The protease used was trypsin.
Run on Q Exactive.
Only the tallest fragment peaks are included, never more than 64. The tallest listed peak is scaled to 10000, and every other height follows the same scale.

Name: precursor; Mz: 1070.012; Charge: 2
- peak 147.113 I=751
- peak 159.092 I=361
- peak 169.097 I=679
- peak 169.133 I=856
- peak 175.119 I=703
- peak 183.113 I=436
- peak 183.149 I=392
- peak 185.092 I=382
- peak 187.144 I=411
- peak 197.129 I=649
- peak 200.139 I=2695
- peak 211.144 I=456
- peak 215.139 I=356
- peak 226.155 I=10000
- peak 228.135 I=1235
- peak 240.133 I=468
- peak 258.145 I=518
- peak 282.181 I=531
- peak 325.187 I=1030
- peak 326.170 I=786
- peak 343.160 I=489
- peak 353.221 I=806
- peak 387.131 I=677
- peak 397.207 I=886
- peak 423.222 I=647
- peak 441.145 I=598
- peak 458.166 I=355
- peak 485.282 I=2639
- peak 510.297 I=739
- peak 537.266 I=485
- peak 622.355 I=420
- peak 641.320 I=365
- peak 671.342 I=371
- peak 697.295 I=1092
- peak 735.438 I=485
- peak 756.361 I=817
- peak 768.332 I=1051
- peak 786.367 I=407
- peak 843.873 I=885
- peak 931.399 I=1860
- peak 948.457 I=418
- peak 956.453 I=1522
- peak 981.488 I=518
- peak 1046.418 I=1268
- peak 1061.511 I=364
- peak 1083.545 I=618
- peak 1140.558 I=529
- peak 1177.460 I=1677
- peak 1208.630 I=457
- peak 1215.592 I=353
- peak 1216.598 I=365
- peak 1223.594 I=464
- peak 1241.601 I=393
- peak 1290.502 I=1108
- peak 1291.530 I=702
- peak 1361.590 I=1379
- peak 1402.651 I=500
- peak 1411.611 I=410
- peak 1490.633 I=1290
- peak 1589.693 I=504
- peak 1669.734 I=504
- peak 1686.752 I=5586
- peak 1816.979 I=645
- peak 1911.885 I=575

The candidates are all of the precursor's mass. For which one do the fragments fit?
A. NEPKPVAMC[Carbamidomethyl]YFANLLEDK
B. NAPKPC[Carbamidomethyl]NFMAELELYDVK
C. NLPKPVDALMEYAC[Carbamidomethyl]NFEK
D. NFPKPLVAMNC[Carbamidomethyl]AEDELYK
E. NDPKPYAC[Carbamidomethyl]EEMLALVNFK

(C)
b and y ions that find a matching peak: 2 for A, 1 for B, 15 for C, 1 for D and 2 for E.

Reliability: secure
Peaks accounted for: {"y_1": 147.113, "a_2": 200.139, "b_2": 228.135, "y_2-H2O": 258.145, "b_3": 325.187, "y_3": 423.222, "y_4": 537.266, "y_5": 697.295, "y_6": 768.332, "y_14^2": 843.873, "y_7": 931.399, "y_16^2": 956.453, "prec-NH3^2": 1061.511, "b_11": 1208.630, "y_12": 1490.633, "y_13": 1589.693, "y_14-NH3": 1669.734, "y_14": 1686.752, "y_16": 1911.885}